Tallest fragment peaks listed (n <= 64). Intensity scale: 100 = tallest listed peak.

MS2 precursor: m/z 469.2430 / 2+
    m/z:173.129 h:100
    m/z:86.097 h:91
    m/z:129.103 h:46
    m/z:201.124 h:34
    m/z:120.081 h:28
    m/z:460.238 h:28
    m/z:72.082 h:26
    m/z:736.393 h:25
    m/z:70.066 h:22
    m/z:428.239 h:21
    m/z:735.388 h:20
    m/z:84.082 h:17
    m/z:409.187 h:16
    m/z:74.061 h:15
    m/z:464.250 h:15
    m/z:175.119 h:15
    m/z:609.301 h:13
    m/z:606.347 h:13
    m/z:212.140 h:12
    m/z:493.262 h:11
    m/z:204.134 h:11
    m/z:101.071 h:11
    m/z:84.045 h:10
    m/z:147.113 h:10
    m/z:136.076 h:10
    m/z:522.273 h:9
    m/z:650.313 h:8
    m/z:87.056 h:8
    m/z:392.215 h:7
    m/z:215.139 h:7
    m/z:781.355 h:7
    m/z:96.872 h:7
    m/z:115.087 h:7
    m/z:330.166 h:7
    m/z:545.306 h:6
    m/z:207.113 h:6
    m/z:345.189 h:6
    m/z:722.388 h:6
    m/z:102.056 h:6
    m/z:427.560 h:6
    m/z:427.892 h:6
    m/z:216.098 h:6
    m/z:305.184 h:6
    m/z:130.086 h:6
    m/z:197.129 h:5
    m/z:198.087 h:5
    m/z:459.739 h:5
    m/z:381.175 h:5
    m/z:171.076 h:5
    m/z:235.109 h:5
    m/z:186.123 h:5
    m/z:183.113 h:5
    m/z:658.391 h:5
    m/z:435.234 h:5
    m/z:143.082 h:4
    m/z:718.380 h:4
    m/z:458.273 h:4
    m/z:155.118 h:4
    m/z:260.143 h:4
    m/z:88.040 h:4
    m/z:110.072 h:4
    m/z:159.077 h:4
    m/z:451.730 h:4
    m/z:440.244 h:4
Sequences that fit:
#1 QSLSISM(ox)R, high, 99%
Calculated mass: 936.4699 Da | Precursor mass error: +1.7 ppm | Share of listed intensity explained: 28% | Bond coverage: 5 of 7 | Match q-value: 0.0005 | Precursor neutral mass: 936.471 Da | Order not shown by the fragments: Q1-S2, S6-M7
Identified fragments:
y1+ +R: 175.119
y3+ +SM(ox): 409.187
y4+ +I: 522.273
y5+ +S: 609.301
y6+ +L: 722.388
b2+ +QS: 216.098
y3-CH4SO+: 345.189
y4-CH4SO+: 458.273
y5-CH4SO+: 545.306
y6-CH4SO+: 658.391
b2-H2O+: 198.087
a1+: 101.071
parent-H2O++: 460.238
Imm-Q-NH3: 84.045
Imm-L/I: 86.097

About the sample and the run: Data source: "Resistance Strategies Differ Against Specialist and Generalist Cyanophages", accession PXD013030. Experimental condition: organism: Synechococcus; treatment: cyanophage infection. The peptides result from digestion with trypsin. Instrument: Q Exactive, HCD.